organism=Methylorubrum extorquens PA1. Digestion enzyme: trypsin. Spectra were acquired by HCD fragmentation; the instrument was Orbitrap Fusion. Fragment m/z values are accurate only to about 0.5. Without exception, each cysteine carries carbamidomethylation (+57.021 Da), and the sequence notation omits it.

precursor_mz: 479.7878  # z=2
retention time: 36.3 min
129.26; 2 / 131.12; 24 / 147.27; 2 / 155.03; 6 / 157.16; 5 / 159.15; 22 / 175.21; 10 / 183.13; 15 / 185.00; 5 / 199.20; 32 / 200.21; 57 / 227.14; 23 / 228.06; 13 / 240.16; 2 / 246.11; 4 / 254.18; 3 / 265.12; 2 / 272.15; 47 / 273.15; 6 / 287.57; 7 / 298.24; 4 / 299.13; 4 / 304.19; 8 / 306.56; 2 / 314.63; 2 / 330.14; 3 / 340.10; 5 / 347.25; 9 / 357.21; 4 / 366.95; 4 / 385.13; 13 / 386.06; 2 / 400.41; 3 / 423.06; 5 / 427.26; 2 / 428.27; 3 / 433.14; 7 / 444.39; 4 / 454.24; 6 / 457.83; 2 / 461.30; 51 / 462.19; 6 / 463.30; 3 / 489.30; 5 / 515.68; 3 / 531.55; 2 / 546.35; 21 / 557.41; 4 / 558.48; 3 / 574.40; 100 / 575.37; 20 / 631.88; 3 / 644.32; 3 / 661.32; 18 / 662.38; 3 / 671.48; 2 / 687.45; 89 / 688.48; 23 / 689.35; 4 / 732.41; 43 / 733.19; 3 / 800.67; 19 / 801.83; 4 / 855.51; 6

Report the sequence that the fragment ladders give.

The precursor is at m/z 479.7878, its charge is 2+, and its neutral mass is 957.561 Da.

Here is the y series, read from the C-terminus and starting from water plus a proton (19.018):
y1 175.21: +156.19 = R
y2 246.11: +70.90 = A
y3 347.25: +101.14 = T
y4 461.30: +114.05 = N
y5 574.40: +113.10 = L/I
y6 687.45: +113.05 = L/I
y7 800.67: +113.22 = L/I
Gap from the last y ion to MH+: 157.90 = maybe A + S, or G + T; order not shown

b fragments, read from the N-terminus, starting with one proton (1.007):
b2 159.15: +158.14 = maybe A + S, or G + T; order not shown
b3 272.15: +113.00 = L/I

Reading, N- to C-terminus: [158.14 Da]LLLNTAR (unresolved stretches are given as masses). Leu and Ile weigh the same, so both are written L.

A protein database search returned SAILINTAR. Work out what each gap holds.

The gap of 158.14 is SA, calculated 158.069.
Its calculated mass is 957.561 Da, and the precursor gives 957.561.

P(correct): 0.99
Peak annotations: a(2) 131.12; y(1)-H2O 157.16; b(2) 159.15; y(1) 175.21; y(2) 246.11; b(3)-H2O 254.18; b(3) 272.15; y(3) 347.25; y(4) 461.30; y(4) isotope 462.19; y(5)-NH3 557.41; y(5) 574.40; y(5) isotope 575.37; y(6) 687.45; y(6) isotope 688.48; y(7) 800.67; y(7) isotope 801.83